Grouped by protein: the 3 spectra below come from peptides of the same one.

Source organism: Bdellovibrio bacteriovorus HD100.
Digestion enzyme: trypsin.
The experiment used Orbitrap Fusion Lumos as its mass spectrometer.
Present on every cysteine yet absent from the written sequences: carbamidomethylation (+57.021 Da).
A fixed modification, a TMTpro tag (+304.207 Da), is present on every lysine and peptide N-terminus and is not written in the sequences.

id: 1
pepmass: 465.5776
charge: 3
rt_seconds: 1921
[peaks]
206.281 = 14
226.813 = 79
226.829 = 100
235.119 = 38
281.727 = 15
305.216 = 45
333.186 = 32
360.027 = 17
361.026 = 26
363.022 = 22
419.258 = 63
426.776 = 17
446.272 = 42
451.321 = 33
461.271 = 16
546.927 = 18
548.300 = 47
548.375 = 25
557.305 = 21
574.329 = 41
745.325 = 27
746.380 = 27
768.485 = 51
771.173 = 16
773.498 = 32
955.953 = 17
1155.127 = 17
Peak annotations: 305.216 intact tag, 333.186 y3, 419.258 b1, 446.272 y4, 548.300 b2, 557.305 y5-NH3, 574.329 y5, 746.380 y7
Leading candidate: NETGDQLASR, probability 99%

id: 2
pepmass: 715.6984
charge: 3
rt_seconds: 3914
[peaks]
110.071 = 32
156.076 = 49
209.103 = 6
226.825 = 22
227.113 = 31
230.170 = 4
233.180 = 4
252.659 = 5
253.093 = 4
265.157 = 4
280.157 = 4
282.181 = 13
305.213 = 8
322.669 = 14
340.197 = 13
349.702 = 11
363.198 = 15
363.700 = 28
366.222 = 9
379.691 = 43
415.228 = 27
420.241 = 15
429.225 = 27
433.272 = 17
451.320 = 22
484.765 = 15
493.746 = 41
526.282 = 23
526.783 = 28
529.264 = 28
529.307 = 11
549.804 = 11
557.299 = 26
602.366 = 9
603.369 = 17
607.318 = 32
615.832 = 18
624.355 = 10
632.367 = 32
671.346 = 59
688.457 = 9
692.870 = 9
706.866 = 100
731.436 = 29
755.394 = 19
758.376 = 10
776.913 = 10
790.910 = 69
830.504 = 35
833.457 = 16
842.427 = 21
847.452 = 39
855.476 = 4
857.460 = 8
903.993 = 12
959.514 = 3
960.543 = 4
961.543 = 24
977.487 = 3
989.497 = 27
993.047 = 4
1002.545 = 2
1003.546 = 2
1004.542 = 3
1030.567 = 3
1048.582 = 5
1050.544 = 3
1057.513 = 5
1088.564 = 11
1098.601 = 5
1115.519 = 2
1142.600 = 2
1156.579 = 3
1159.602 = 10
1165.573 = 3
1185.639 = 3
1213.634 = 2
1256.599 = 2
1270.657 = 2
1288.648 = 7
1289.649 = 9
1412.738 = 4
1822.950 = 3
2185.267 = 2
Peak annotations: 110.071 H immonium, 265.157 b2²⁺, 305.213 intact tag, 322.669 b3²⁺, 379.691 b4²⁺, 429.225 b5²⁺, 493.746 b6²⁺, 529.264 b7²⁺, 529.307 b2, 624.355 y5, 755.394 y6, 758.376 b4, 842.427 y7, 977.487 b15-NH3²⁺, 989.497 y8, 1057.513 b7, 1088.564 y9, 1156.579 b8, 1159.602 y10, 1288.648 y11, 1289.649 y11 13C
Leading candidate: HSDNVEAVFSMAQIHR, probability 99%

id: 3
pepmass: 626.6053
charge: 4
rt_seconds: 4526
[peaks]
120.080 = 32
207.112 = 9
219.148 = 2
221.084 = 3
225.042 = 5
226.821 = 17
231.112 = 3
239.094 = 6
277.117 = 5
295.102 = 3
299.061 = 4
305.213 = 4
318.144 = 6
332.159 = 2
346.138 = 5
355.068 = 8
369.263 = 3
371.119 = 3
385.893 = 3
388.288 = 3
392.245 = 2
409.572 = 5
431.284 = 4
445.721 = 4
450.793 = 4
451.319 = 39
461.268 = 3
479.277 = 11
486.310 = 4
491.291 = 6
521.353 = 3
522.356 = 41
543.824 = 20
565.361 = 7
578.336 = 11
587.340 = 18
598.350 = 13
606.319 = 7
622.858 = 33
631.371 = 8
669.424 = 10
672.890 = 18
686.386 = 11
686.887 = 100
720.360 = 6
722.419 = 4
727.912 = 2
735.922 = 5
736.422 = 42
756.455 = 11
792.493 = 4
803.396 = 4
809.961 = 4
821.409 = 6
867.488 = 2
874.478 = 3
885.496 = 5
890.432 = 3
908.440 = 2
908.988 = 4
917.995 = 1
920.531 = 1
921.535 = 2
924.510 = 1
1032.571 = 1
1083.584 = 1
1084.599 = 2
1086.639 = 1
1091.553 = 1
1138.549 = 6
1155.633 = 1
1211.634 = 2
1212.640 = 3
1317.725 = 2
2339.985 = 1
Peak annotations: 120.080 F immonium, 277.117 int(FE), 305.213 intact tag, 369.263 b1²⁺, 450.793 b2²⁺, 451.319 y1, 486.310 b3²⁺, 522.356 y2, 543.824 b4²⁺, 578.336 b5-H2O²⁺, 587.340 b5²⁺, 622.858 b6²⁺, 669.424 y3, 686.887 b7²⁺, 727.912 b8-NH3²⁺, 736.422 b8²⁺, 756.455 y4, 809.961 b9²⁺, 867.488 y5-H2O, 874.478 b10²⁺, 885.496 y5, 908.988 b11-H2O²⁺, 917.995 b11²⁺, 1032.571 y6, 1086.639 b4
Leading candidate: KYADSAQVFESFAK, probability 99%

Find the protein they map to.
Adventurous gliding motility protein U (B9G79_14345, A0A1Z3NB59).

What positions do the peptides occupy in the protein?
NETGDQLASR (307-316), KYADSAQVFESFAK (687-700), HSDNVEAVFSMAQIHR (818-833).

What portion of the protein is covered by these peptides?
Coverage: 40 of 1066 residues, 4%.